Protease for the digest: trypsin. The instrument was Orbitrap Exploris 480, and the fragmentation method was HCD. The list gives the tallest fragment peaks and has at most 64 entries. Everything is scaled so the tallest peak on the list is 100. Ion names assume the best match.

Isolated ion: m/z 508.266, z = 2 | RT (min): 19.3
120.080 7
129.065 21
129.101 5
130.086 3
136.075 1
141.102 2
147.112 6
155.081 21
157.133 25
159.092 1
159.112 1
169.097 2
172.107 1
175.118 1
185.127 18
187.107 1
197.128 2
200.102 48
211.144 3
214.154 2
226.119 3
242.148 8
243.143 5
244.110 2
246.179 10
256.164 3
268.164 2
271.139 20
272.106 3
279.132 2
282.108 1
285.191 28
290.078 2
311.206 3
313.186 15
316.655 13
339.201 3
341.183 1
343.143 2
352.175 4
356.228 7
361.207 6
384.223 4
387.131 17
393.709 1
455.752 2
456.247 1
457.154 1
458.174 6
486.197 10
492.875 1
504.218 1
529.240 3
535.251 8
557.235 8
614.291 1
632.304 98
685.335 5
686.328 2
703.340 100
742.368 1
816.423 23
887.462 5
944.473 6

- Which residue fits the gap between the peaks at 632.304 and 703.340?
  It works out to 71.036, which fits alanine (A) (residue mass 71.037).

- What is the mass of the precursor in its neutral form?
  Result 1014.517 Da; calc: (m/z − 1.00728) × 2.

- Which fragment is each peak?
  147.112  y1
246.179  y2
361.207  y3
535.251  y4
632.304  y5
316.655  y5^2+
703.340  y6
352.175  y6^2+
816.423  y7
887.462  y8
129.065  b2
200.102  b3
313.186  b4
384.223  b5
129.101  y1-H2O
130.086  y1-NH3
614.291  y5-H2O
685.335  y6-H2O
172.107  a3
285.191  a4
356.228  a5
141.102  internal-AP-CO
157.133  internal-AI-CO
169.097  internal-AP
185.127  internal-AI
242.148  internal-GAI
244.110  internal-PC[+71.0371]-CO
256.164  internal-AIA
272.106  internal-PC[+71.0371]
290.078  internal-C[+71.0371]D
343.143  internal-APC[+71.0371]
387.131  internal-PC[+71.0371]D
486.197  internal-PC[+71.0371]DV

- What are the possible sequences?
  AGAIAPC[+71.0371]DVK
Estimated confidence: 0.90
Not ruled out: none

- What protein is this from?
  Large ribosomal subunit protein uL10 (rplp-0, Q93572), residues 113 to 122.